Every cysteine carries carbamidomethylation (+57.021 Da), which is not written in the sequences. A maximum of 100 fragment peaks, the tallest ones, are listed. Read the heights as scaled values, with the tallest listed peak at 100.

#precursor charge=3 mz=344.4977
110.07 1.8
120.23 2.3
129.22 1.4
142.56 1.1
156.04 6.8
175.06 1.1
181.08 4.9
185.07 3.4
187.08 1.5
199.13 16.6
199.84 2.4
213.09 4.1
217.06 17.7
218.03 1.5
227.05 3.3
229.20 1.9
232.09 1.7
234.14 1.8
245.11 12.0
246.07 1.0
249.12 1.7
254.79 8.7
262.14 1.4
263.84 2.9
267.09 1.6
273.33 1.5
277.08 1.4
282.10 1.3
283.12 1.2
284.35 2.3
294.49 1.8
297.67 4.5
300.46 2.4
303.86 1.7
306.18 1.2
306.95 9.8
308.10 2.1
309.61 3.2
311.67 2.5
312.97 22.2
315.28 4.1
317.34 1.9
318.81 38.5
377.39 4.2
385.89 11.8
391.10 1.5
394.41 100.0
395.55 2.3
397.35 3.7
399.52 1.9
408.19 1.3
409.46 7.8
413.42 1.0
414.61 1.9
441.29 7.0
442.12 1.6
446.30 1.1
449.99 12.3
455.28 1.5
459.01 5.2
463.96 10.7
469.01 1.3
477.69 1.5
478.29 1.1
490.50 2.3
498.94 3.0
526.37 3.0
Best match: DENFELKH
Confidence in the match: 99%
Mods: none
Monoisotopic mass: 1030.4720 Da
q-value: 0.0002
Source protein: 40 kDa peptidyl-prolyl cis-trans isomerase (wis2, Q11004)
Position in protein: 88-95
Organism: Schizosaccharomyces pombe
Precursor neutral mass: 1030.471 Da
Assigned peaks:
Imm-F: 120.23
y1+: 156.04
y3++: 199.13
a2+: 217.06
b2+: 245.11
y4-H2O++: 254.79
y4++: 263.84
y2+: 284.35
y6++: 394.41
y3+: 397.35
y7-H2O++: 449.99
y7++: 459.01
y4+: 526.37

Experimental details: The material is from Schizosaccharomyces pombe OY26. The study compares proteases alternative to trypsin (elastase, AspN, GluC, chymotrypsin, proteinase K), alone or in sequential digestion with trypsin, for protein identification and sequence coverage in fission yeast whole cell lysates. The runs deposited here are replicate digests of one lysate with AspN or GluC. Digested with Asp-N. Instrument: LTQ Orbitrap Elite (fragmentation by CID). Fragments were measured at unit resolution, so match them within 0.5 m/z.